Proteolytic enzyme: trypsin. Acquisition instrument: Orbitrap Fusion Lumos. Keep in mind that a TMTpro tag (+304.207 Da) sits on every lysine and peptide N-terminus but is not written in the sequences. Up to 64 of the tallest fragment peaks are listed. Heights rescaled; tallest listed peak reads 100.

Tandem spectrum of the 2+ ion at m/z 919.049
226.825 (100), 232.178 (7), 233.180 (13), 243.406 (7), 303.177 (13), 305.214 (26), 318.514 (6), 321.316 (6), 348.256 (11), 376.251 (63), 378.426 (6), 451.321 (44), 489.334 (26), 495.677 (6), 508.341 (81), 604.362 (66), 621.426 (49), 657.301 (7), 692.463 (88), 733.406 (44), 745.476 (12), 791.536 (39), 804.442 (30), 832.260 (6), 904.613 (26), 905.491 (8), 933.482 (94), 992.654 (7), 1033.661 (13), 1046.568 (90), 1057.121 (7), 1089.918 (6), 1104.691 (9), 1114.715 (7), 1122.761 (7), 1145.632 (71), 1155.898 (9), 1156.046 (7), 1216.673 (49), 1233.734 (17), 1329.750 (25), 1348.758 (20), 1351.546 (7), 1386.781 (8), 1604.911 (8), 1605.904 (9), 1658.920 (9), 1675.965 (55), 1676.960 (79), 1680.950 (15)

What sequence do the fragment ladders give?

A precursor at m/z 919.049 with charge 2+ means a neutral mass of 1836.083 Da.

y ladder from the C-terminus, baseline water + proton = 19.018:
y1 451.321: +432.303 = K(+304.21)
y2 508.341: +57.020 = G
y3 621.426: +113.085 = L/I
y4 692.463: +71.037 = A
y5 791.536: +99.073 = V
y6 904.613: +113.077 = L/I
y7 1033.661: +129.048 = E
y8 1104.691: +71.030 = A
y9 1233.734: +129.043 = E
y10 1348.758: +115.024 = D
Spacing between the final y ion and MH+: 488.33 = perhaps A + L/I, after taking off the terminal +304.21 (order unknown)

b series, reading in from the N-terminus, initial value a proton (1.007):
b1 376.251: +375.244 = A with the terminal +304.21
b2 489.334: +113.083 = L/I
b3 604.362: +115.028 = D
b4 733.406: +129.044 = E
b5 804.442: +71.036 = A
b6 933.482: +129.040 = E
b7 1046.568: +113.086 = L/I
b8 1145.632: +99.064 = V
b9 1216.673: +71.041 = A
b10 1329.750: +113.077 = L/I
b11 1386.781: +57.031 = G
Final b -> MH+ less water: 432.30 = K(+304.21)

Match: AIDEAELVALGK, calculated mass 1836.085 Da. Note that the steps do not separate L from I.

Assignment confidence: 99%
What each peak is: 451.32 = y1, 508.34 = y2, 621.43 = y3, 692.46 = y4, 791.54 = y5, 904.61 = y6, 1033.66 = y7, 1104.69 = y8, 1233.73 = y9, 1348.76 = y10, 376.25 = b1, 489.33 = b2, 604.36 = b3, 733.41 = b4, 804.44 = b5, 933.48 = b6, 1046.57 = b7, 1145.63 = b8, 1216.67 = b9, 1329.75 = b10, 1386.78 = b11, 348.26 = a1, 905.49 = a6, 305.21 = tag ion